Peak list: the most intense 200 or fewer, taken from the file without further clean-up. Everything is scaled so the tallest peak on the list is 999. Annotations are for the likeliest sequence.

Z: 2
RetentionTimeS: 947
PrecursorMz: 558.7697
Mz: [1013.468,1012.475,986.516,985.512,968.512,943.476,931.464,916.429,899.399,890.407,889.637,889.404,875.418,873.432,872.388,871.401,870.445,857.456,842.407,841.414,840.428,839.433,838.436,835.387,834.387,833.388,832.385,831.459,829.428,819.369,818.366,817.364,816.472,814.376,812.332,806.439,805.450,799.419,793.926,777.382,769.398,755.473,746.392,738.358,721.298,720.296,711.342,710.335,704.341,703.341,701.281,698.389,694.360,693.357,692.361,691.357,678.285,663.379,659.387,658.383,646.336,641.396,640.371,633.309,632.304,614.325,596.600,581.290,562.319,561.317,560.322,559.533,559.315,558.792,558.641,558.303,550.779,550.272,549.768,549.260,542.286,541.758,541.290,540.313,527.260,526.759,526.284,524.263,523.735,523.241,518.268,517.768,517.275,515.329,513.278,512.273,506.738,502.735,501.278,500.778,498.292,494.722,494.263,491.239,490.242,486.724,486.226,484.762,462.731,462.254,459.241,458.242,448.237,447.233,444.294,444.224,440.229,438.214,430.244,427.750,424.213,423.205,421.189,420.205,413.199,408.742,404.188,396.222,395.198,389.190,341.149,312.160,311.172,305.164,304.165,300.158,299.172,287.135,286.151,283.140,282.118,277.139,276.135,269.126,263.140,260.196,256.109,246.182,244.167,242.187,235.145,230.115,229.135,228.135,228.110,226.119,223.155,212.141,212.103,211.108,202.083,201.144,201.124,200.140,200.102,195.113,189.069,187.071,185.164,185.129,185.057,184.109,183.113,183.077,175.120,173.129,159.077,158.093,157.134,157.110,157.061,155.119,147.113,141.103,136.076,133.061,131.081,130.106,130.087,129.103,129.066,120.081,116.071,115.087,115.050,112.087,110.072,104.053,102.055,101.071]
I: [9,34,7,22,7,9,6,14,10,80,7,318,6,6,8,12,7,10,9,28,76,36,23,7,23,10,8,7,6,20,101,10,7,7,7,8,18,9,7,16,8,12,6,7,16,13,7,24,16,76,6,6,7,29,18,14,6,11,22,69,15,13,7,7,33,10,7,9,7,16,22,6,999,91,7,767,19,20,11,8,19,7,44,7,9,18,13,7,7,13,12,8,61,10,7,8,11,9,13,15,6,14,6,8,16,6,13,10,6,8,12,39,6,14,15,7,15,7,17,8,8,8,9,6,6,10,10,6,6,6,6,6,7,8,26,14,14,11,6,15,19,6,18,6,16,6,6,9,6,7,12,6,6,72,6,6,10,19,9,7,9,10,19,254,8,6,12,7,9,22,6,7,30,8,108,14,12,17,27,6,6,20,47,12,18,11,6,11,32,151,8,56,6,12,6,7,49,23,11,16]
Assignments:
y1	175.120
y3	404.188
y4	517.275
y5	632.304
y6	703.341
y7	818.366
y8	889.404
b2	228.135
b3	299.172
y1-H2O	157.110
y1-NH3	158.093
y8-H2O	871.401
b2-NH3	211.108
a2	200.140
prec-H2O^2+	549.768
IAD internal	300.158
Imm-R-NH3	112.087
a2 isotope	201.144
y5 isotope	633.309
y6 isotope	704.341
y7 isotope	819.369
y8 isotope	890.407
Possible peptides:
#1 NIADADLNDR: confident, 99%
PTMs: none; Elemental formula: C44H73N15O19; Mass error: +3.7 ppm; Matched intensity: 23%; Bonds covered: 7 of 9; Protein: SAM (And some other nucleotide) binding motif:Generic methyltransferase (MMP1179, Q6LY14); Taxon: Methanococcus maripaludis; Precursor neutral mass: 1115.525 Da; Residues whose order the peaks leave open: N1-I2, N8-D9
Further peaks fit a co-eluting peptide: M[Oxidation]KFMLNTGR/2 at m/z 557.28, with b3 423.205, y4 447.233, y5 560.322, y6 691.357

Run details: Species listed for the study: Nitratidesulfovibrio vulgaris str. Hildenborough and Methanococcus maripaludis S2. Sample conditions: material: whole cells; medium: CCMA medium, anaerobic, 37 °C; time: stationary phase. Protease for the digest: trypsin. Fragmentation was carried out by HCD, with Orbitrap Exploris 480 as the instrument.